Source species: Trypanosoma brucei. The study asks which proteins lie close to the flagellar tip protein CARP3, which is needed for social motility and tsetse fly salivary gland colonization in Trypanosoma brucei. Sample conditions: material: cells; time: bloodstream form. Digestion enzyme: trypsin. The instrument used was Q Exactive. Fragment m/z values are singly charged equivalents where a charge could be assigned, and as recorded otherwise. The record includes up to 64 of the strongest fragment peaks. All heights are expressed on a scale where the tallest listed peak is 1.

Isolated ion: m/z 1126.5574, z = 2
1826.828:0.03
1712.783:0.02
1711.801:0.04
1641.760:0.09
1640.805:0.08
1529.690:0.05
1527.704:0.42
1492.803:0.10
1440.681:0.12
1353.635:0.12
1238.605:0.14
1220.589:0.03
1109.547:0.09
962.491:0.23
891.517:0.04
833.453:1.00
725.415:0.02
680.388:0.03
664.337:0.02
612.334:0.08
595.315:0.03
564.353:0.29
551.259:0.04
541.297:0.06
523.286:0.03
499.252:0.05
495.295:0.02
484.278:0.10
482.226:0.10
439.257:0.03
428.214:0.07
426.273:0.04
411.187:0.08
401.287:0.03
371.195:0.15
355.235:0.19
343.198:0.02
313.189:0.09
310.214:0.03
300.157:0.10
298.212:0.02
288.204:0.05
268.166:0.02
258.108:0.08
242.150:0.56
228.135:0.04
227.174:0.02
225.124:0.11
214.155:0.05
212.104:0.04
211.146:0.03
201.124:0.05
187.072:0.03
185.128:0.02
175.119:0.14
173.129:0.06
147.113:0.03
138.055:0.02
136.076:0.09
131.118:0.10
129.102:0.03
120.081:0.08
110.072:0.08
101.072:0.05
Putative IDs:
1. LQLADALSSDEFEPGDYIIR (prob. 99%)
Theoretical neutral mass: 2251.1008 Da
Error: -0.3 ppm
Protein match: Protein kinase A regulatory subunit (Tb11.02.2210, Q385V6)
Position in protein: 373-392
Taxon: Trypanosoma brucei
Fragment matches:
1826.828:0.03 [y16]
1712.783:0.02 [unknown]
1711.801:0.04 [y15]
1641.760:0.09 [unknown]
1640.805:0.08 [y14]
1529.690:0.05 [unknown]
1527.704:0.42 [y13]
1492.803:0.10 [unknown]
1440.681:0.12 [y12]
1353.635:0.12 [y11]
1238.605:0.14 [y10]
1220.589:0.03 [y10-H2O]
1109.547:0.09 [y9]
962.491:0.23 [y8]
891.517:0.04 [unknown]
833.453:1.00 [y7]
725.415:0.02 [b7]
680.388:0.03 [unknown]
664.337:0.02 [unknown]
612.334:0.08 [b6]
595.315:0.03 [b6-NH3]
564.353:0.29 [y4]
551.259:0.04 [unknown]
541.297:0.06 [b5]
523.286:0.03 [b5-H2O]
499.252:0.05 [unknown]
495.295:0.02 [unknown]
484.278:0.10 [unknown]
482.226:0.10 [unknown]
439.257:0.03 [unknown]
428.214:0.07 [internal QLAD]
426.273:0.04 [b4]
411.187:0.08 [unknown]
401.287:0.03 [y3]
371.195:0.15 [internal LADA]
355.235:0.19 [b3]
343.198:0.02 [unknown]
313.189:0.09 [internal QLA]
310.214:0.03 [unknown]
300.157:0.10 [internal LAD]
298.212:0.02 [unknown]
288.204:0.05 [y2]
268.166:0.02 [unknown]
258.108:0.08 [internal ADA]
242.150:0.56 [b2]
228.135:0.04 [unknown]
227.174:0.02 [internal II]
225.124:0.11 [b2-NH3]
214.155:0.05 [a2]
212.104:0.04 [unknown]
211.146:0.03 [unknown]
201.124:0.05 [internal LS]
187.072:0.03 [internal AD]
185.128:0.02 [internal LA]
175.119:0.14 [y1]
173.129:0.06 [internal LS-CO]
147.113:0.03 [unknown]
138.055:0.02 [unknown]
136.076:0.09 [Y immonium]
131.118:0.10 [unknown]
129.102:0.03 [unknown]
120.081:0.08 [F immonium]
110.072:0.08 [unknown]
101.072:0.05 [Q immonium]